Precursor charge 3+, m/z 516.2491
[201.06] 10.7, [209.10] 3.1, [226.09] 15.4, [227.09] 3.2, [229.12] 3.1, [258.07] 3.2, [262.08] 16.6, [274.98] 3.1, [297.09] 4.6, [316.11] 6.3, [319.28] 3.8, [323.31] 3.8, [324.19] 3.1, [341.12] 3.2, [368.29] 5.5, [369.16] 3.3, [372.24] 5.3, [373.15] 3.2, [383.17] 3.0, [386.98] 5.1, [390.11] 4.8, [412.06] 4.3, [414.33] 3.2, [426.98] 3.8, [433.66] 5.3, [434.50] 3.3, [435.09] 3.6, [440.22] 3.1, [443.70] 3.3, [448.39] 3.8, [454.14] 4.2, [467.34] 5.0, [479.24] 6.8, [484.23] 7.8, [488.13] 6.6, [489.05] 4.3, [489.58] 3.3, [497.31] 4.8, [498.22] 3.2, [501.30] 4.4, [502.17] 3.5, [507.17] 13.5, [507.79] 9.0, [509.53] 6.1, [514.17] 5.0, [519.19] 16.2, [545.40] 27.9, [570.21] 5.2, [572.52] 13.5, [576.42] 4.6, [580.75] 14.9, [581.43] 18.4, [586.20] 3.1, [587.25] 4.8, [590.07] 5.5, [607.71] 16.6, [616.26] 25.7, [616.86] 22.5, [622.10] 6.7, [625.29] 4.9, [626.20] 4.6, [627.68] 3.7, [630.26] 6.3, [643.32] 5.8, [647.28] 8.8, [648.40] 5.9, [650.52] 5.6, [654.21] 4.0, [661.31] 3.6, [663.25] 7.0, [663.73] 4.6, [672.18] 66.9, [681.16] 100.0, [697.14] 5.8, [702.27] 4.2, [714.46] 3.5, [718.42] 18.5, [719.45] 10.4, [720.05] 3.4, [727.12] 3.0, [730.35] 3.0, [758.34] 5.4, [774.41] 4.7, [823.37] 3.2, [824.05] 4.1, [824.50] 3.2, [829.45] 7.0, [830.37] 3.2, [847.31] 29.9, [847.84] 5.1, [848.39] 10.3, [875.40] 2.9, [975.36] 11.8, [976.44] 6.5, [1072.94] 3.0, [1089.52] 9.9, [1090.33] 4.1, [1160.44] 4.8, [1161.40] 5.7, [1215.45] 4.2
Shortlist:
1. SVEAANKEAQEQDK | high
Elemental formula: C62H103N19O27
Mass error: -1.0 ppm
Share of listed intensity explained: 48%
Bonds covered: 11 of 13
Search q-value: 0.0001
Precursor neutral mass: 1545.725 Da
Ion assignments: y2 (262.08) | y3 (390.11) | y4 (519.19) | y5 (647.28) | y6 (718.42) | y7 (847.31) | y8 (975.36) | y9 (1089.52) | y9++ (545.40) | y10 (1160.44) | y10++ (580.75) | y11++ (616.26) | y12++ (681.16) | b3 (316.11) | y11-H2O++ or y11-NH3++ (607.71) | y12-H2O++ or y12-NH3++ (672.18) | y6 iso1 (719.45) | y8 iso1 (976.44) | y9 iso1 (1090.33)

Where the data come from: The analysed material came from Arabidopsis thaliana. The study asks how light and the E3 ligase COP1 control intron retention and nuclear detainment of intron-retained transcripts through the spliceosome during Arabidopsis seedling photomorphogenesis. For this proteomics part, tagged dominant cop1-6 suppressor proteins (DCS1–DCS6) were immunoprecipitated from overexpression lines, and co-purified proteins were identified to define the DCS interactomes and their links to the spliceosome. Experimental condition: genotype: DCS5 overexpression (YFP tag); treatment: immunoprecipitation bait DCS5 (YFP tag). Cleaved with trypsin. Fragmentation: HCD; instrument: Orbitrap Fusion. The fragment scans are low resolution (about ±0.5 m/z).